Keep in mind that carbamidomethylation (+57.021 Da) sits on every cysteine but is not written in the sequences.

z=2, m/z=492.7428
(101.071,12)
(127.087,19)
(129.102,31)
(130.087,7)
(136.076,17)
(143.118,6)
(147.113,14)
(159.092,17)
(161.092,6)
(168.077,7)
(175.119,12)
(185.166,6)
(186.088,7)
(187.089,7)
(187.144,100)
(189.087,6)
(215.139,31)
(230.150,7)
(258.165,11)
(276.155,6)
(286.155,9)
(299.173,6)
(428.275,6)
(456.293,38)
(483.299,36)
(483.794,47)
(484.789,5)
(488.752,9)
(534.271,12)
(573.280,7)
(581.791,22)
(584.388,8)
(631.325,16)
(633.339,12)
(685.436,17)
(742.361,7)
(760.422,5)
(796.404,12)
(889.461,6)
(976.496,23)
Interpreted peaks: 175.119 [y1 +R]; 534.271 [y4 +MEV]; 633.339 [y5 +V]; 796.404 [y6 +Y]; 189.087 [b2 +ST]; 161.092 [a2]; 136.076 [Imm-Y]
Best match: STYVMEVR - probable, 90%
Molecular formula: C42H69N11O14S
Calculated monoisotopic mass: 983.4746 Da
Matched intensity: 12%
Bond coverage: 4 of 7
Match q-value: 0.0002

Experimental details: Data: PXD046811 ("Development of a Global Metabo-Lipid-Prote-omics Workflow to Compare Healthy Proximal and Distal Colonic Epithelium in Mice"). The sample was sourced from Mus musculus. Experimental condition: genotype: wild type; health: healthy. The protease used was trypsin. Note that the data were acquired on Q Exactive HF-X with HCD fragmentation.